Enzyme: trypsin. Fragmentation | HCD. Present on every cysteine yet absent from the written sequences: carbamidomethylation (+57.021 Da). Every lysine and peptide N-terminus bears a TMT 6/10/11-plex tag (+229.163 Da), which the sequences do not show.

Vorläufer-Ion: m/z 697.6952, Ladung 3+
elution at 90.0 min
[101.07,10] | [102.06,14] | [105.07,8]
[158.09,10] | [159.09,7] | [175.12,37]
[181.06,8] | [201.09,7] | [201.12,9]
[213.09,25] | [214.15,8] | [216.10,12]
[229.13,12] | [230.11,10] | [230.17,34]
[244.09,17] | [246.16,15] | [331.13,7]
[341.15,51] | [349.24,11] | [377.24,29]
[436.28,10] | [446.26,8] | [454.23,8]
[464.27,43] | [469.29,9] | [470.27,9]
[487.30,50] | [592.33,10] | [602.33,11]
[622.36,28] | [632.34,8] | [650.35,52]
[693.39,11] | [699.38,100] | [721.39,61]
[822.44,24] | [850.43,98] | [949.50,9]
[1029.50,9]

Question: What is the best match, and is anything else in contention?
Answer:
- FSWAEVLSQDPDQIAR - 0.99

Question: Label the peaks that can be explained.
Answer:
- 175.12: y_1
- 246.16: y_2
- 487.30: y_4
- 602.33: y_5
- 699.38: y_6
- 1029.50: y_9
- 377.24: b_1
- 464.27: b_2
- 650.35: b_3
- 721.39: b_4
- 850.43: b_5
- 949.50: b_6
- 158.09: y_1-NH3
- 229.13: y_2-NH3
- 469.29: y_4-H2O
- 470.27: y_4-NH3
- 446.26: b_2-H2O
- 632.34: b_3-H2O
- 349.24: a_1
- 436.28: a_2
- 622.36: a_3
- 693.39: a_4
- 822.44: a_5
- 201.09: int. AE
- 201.12: int. LS
- 213.09: int. DP
- 216.10: int. SQ
- 244.09: int. QD
- 331.13: int. SQD
- 341.15: int. QDP
- 454.23: int. PDQI
- 101.07: immonium Q
- 102.06: immonium E
- 159.09: immonium W
- 230.17: intact tag

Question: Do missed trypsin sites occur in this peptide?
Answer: Zero.

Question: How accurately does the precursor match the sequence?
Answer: Taking 697.6951 as the calculated m/z, the error equals +0.1 ppm.

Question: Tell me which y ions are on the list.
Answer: y1, y2, y4, y5, y6 and y9.